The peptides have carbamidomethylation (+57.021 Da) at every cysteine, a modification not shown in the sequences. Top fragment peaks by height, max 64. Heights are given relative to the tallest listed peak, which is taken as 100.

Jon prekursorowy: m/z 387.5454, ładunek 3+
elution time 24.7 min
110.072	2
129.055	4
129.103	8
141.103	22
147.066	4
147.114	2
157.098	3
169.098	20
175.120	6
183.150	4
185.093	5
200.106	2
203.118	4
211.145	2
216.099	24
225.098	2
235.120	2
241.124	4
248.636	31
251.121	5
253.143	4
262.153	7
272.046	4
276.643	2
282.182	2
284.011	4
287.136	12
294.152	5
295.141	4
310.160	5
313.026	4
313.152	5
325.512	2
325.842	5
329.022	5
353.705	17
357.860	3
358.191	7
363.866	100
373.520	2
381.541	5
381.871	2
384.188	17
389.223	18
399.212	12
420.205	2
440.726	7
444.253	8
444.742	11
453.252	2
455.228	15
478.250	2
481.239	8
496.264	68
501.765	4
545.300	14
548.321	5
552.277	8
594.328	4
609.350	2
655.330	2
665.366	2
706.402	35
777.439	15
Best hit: APSQAPLPHSR
Estimated probability: 0.99
Elemental formula: C50H81N17O15
Calculated monoisotopic mass: 1159.6098 Da
Precursor mass error: +3.9 ppm
Share of listed intensity explained: 82%
Cleavages seen: 10 of 10
Protein's organism: Homo sapiens
Precursor neutral mass: 1159.614 Da
Stretches of unproven order: none
Ions assigned:
110.072	2 <imm H>
129.055	4 <none>
129.103	8 <none>
141.103	22 <a2>
147.066	4 <none>
147.114	2 <none>
157.098	3 <int. PS-CO>
169.098	20 <b2>
175.120	6 <y1>
183.150	4 <int. PL-CO>
185.093	5 <int. PS>
200.106	2 <int. QA>
203.118	4 <none>
211.145	2 <int. PL>
216.099	24 <int. SQ>
225.098	2 <int. HS>
235.120	2 <int. PH>
241.124	4 <none>
248.636	31 <y4++>
251.121	5 <none>
253.143	4 <none>
262.153	7 <y2>
272.046	4 <none>
276.643	2 <none>
282.182	2 <int. APL>
284.011	4 <none>
287.136	12 <int. SQA>
294.152	5 <none>
295.141	4 <int. PSQ-H2O>
310.160	5 <none>
313.026	4 <none>
313.152	5 <int. PSQ>
325.512	2 <none>
325.842	5 <none>
329.022	5 <none>
353.705	17 <y6++>
357.860	3 <none>
358.191	7 <none>
363.866	100 <y10+++>
373.520	2 <none>
381.541	5 <precursor-H2O+++>
381.871	2 <precursor-NH3+++>
384.188	17 <b4>
389.223	18 <y7++>
399.212	12 <y3>
420.205	2 <none>
440.726	7 <none>
444.253	8 <none>
444.742	11 <y8-NH3++>
453.252	2 <y8++>
455.228	15 <b5>
478.250	2 <y4-H2O>
481.239	8 <int. PSQAP>
496.264	68 <y4>
501.765	4 <none>
545.300	14 <y10++>
548.321	5 <none>
552.277	8 <b6>
594.328	4 <int. PSQAPL>
609.350	2 <y5>
655.330	2 <none>
665.366	2 <b7>
706.402	35 <y6>
777.439	15 <y7>

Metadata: The specimen is from Homo sapiens. Ion dissociation was performed by HCD.